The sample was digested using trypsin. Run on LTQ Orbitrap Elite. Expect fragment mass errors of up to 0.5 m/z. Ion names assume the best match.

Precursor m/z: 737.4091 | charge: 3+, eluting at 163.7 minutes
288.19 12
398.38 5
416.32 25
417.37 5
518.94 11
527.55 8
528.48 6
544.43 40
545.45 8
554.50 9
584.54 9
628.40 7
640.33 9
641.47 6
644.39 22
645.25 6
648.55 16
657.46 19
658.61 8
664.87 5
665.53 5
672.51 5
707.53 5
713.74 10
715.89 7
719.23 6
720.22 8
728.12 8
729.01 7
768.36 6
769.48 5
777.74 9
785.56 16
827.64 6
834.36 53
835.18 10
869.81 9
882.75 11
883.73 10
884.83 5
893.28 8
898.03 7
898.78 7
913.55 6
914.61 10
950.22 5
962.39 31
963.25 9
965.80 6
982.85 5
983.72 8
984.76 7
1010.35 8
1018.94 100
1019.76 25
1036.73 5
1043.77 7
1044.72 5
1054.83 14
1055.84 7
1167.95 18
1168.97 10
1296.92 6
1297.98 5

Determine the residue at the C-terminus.
That is arginine (R).

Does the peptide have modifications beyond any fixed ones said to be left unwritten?
Negative.

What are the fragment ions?
y2 +IR: 288.19
y3 +Q: 416.32
y4 +Q: 544.43
y5 +L: 657.46
y7 +EQ: 914.61
y8 +E: 1043.77
y11^2 +TAL: 664.87
y15^2: 893.28
b5: 554.50
b8 +SQI: 882.75
b9 +T: 983.72
b10 +A: 1054.83
b11 +L: 1167.95
b11^2: 584.54
b12 +E: 1296.92
b13^2 +E: 713.74
b14^2 +Q: 777.74
b15^2 +L: 834.36
b16^2 +Q: 898.03
b17^2 +Q: 962.39
b18^2 +I: 1018.94
b10-H2O: 1036.73
b10-H2O^2: 518.94
y6 or y13^2: 785.56
y3+i: 417.37
y4+i: 545.45
y5+i: 658.61
b9+i: 984.76
y8+i: 1044.72
b10+i: 1055.84
b11+i: 1168.97
b12+i: 1297.98

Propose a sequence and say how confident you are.
- LAQIQSQITALEEQLQQIR | 0.99

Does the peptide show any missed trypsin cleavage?
It has none.

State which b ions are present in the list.
b5, b8, b9, b10, b11, b12, b13, b14, b15, b16, b17 and b18.